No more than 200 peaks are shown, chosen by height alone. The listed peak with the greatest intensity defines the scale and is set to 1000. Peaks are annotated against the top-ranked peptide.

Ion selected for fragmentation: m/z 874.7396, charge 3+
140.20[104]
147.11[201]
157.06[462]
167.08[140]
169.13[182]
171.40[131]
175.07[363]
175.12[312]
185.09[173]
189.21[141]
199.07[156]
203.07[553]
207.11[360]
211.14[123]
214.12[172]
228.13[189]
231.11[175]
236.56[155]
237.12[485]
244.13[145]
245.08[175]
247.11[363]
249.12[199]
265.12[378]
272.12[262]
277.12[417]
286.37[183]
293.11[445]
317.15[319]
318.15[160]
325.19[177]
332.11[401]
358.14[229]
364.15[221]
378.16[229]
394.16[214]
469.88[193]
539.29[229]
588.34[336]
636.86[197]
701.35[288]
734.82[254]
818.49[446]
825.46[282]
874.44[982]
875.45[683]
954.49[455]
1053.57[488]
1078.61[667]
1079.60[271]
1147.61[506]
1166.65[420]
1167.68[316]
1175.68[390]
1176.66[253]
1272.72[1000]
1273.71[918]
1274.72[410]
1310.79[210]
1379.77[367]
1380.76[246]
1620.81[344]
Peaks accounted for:
y1: 147.11
y7: 818.49
y9: 1078.61
y10: 1175.68
y10 2+: 588.34
y11: 1272.72
y11 2+: 636.86
b2: 203.07
b3: 332.11
a2: 175.07
int(ESF): 364.15
int(FET): 378.16
int(ETY): 394.16
int(PPYTLE): 701.35
y9 isotope: 1079.60
y11 isotope: 1273.71
y11 2nd isotope: 1274.72
Best match: SDESFETYEFDPPPYTLEVTKK
Assignment confidence: 90%
Modifications: none; Precursor mass error: -3.5 ppm; Intensity explained: 35%; Bonds covered: 7 of 21; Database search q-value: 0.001; Source protein: Pyruvate dehydrogenase E1 component subunit alpha (MMYC01_201181, A0A175WGA1); Position in protein: 58-79; Protein's organism: Madurella mycetomatis; Cleavage: one end was not made by the enzyme

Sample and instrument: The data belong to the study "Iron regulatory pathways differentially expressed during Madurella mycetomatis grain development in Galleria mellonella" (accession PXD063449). The biological material was derived from Madurella mycetomatis. Sample details: strain: MM55; material: mycelia; treatment: iron limitation; time: 7 days; medium: iron-deplete yeast nitrogen base with glucose and glutamine, pH 6.5; extract: SDS lysate, FASP tryptic digest. Proteins were subjected to digestion with trypsin. Spectra were acquired by HCD fragmentation; the instrument was Q Exactive.